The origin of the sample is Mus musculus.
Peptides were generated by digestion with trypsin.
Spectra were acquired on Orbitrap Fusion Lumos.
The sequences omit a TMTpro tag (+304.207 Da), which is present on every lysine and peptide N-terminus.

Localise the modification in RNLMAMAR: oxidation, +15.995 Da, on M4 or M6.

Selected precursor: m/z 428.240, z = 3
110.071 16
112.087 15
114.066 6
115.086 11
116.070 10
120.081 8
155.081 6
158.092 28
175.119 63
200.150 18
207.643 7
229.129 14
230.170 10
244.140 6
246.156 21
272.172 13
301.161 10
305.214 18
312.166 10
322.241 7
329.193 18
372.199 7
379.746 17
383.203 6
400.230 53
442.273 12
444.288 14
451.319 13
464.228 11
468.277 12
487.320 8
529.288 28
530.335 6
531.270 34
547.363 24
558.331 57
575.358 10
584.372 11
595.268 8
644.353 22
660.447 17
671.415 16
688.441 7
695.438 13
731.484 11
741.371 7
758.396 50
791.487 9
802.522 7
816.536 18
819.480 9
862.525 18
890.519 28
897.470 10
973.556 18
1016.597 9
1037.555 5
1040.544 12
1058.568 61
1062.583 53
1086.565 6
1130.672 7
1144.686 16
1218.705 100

Checked against y4 at 464.228, b4 at 819.480 and b5 at 890.519: M6 fits, no fit for M4. The residue carrying it is M6: RNLMAM[Oxidation]AR.

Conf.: very strong, 99%
Annotation: 175.119 [y1]; 558.331 [b2-NH3]; 400.230 [y4-CH4SO]; 758.396 [y7-CH4SO]; 531.270 [y5-CH4SO]; 890.519 [b5]; 158.092 [y1-NH3]; 547.363 [a2]; 644.353 [y6-CH4SO]; 246.156 [y2]; 973.556 [b6-CH4SO]; 862.525 [a5]; 329.193 [y3-CH4SO]; 305.214 [tag ion]; 660.447 [a3]; 671.415 [b3-NH3]; 112.087 [immonium R-NH3]; 229.129 [y2-NH3]; 464.228 [y4]; 575.358 [b2]; 791.487 [a4]; 819.480 [b4]; 595.268 [y5]; 688.441 [b3]; 1037.555 [b6]